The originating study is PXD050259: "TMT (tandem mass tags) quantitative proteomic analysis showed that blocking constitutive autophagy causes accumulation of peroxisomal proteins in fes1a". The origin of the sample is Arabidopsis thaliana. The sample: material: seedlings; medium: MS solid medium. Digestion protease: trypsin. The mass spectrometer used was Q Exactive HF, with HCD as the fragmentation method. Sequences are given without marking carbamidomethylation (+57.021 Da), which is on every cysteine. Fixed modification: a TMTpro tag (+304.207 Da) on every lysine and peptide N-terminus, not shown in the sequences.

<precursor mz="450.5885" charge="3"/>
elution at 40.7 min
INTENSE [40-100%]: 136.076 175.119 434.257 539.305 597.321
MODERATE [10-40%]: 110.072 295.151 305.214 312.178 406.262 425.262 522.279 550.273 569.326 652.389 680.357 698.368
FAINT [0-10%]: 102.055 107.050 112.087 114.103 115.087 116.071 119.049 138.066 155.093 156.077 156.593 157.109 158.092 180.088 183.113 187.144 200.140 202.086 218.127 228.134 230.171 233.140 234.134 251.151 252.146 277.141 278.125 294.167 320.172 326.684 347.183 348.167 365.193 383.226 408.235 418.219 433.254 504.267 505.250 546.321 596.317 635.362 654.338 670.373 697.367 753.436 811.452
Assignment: EYTINLHR
Est. probability: 99%
Alternative assignments: -
Modifications: only the fixed ones; Calculated monoisotopic mass: 1348.7424 Da; Intensity explained: 83%; Bonds covered: 7 of 7; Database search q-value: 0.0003; Measured neutral mass: 1348.744 Da; Order taken from the database: none
Fragment matches: 434.26 b1 | 136.08 imm(Y) | 539.31 y4 | 597.32 b2 | 175.12 y1 | 110.07 imm(H) | 698.37 b3 | 680.36 b3-H2O | 312.18 y2 | 652.39 y5 | 425.26 y3 | 522.28 y4-NH3 | 295.15 y2-NH3 | 569.33 a2 | 406.26 a1 | 305.21 cleaved tag | 670.37 a3 | 158.09 y1-NH3 | 251.15 int. LH | 753.44 y6 | 365.19 int. NLH | 200.14 int. IN-CO | 408.24 y3-NH3 | 228.13 int. IN | 112.09 imm(R-NH3) | 635.36 y5-NH3 | 294.17 y2-H2O | 156.59 y2++ | 102.06 imm(E) | 157.11 y1-H2O | 811.45 b4